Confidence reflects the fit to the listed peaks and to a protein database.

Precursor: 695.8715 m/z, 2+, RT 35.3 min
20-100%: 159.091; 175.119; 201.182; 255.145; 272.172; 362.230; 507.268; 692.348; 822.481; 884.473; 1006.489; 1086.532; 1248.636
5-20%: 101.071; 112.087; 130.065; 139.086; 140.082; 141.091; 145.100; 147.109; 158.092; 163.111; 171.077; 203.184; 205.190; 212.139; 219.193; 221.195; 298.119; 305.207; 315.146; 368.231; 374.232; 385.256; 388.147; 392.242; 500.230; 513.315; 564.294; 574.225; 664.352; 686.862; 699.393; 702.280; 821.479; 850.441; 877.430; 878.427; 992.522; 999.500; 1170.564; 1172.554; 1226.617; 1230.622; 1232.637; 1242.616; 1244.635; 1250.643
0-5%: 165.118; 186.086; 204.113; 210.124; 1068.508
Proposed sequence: (+304.21)-SN(+0.98)GQWQIPR
Estimated probability: 99%
Modified residues: an iTRAQ 8-plex tag on the N-terminus and deamidation on N2; Share of listed intensity explained: 52%; Cleavages seen: 8 of 8; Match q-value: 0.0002; Stretches of unproven order: none
Identified fragments:
* 884.473 = y7
* 272.172 = y2
* 692.348 = b4
* 255.145 = y2-NH3
* 159.091 = immonium W
* 507.268 = b2
* 1006.489 = b6
* 175.119 = y1
* 999.500 = y8
* 315.146 = int QW
* 699.393 = y5
* 878.427 = b5
* 392.242 = b1
* 101.071 = immonium Q
* 850.441 = a5
* 385.256 = y3
* 112.087 = immonium R-NH3
* 513.315 = y4
* 664.352 = a4
* 564.294 = b3
* 368.231 = y3-NH3
* 686.862 = parent-H2O(2+)
* 158.092 = y1-NH3
* 186.086 = int GQ

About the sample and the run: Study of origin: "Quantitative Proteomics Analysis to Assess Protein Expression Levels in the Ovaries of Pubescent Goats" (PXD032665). The sample was taken from Capra hircus. Sample conditions: strain: Anhui white goat; material: ovary; itraq mix: prepubertal and pubertal ovaries. The proteins underwent trypsin digestion. MS instrument: Q Exactive HF.